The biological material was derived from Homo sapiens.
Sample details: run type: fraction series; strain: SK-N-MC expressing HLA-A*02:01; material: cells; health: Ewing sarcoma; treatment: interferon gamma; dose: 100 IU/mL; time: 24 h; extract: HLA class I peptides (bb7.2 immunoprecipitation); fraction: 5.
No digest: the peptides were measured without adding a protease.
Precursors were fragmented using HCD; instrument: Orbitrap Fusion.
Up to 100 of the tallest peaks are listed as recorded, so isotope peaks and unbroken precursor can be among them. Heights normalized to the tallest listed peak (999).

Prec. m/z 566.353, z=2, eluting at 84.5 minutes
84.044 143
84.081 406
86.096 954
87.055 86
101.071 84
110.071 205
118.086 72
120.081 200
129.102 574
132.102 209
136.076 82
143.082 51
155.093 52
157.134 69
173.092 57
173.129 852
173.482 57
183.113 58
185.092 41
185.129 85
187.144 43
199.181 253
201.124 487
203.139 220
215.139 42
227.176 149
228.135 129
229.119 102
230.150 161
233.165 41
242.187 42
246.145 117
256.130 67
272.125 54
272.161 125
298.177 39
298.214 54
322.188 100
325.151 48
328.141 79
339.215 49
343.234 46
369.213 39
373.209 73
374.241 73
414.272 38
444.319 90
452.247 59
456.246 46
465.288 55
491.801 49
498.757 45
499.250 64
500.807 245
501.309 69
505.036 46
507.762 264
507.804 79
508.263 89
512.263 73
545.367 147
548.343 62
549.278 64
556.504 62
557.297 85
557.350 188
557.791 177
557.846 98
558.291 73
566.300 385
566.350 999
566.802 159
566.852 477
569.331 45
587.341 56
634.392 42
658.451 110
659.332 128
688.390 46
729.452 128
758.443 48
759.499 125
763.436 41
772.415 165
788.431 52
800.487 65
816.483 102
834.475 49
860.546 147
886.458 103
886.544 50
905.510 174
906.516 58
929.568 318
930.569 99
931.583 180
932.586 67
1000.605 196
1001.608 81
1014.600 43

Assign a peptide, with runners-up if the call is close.
SLATTLTKIAL (99%)

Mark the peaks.
132.102 = y1, 203.139 = y2, 444.319 = y4, 545.367 = y5, 658.451 = y6, 759.499 = y7, 860.546 = y8, 931.583 = y9, 201.124 = b2, 272.161 = b3, 373.209 = b4, 587.341 = b6, 688.390 = b7, 816.483 = b8, 929.568 = b9, 465.288 = b9++, 1000.605 = b10, 500.807 = b10++, 185.129 = y2-H2O, 298.214 = y3-H2O, 183.113 = b2-H2O, 456.246 = b5-H2O, 569.331 = b6-H2O, 491.801 = b10-H2O++, 173.129 = a2, 557.350 = prec-H2O++, 566.350 = prec++, 173.092 = internal AT, 187.144 = internal TL-CO, 215.139 = internal TL, 230.150 = internal TK, 242.187 = internal KI, 343.234 = internal LTK, 414.272 = internal TKIA, 84.081 = imm. K-NH3, 86.096 = imm. L/I, 501.309 = b10++ M+1, 566.852 = prec++ M+1, 930.569 = b9 M+1, 932.586 = y9 M+1, 1001.608 = b10 M+1

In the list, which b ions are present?
b2, b3, b4, b6, b7, b8, b9 and b10.

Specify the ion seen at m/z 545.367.
The peak at m/z 545.367 comes from y5, that is, the last 5 residues (TKIAL), charge 1+.

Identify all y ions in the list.
y1, y2, y4, y5, y6, y7, y8 and y9.

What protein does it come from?
Coatomer subunit beta (COPB1, P53618), residues 556 to 566.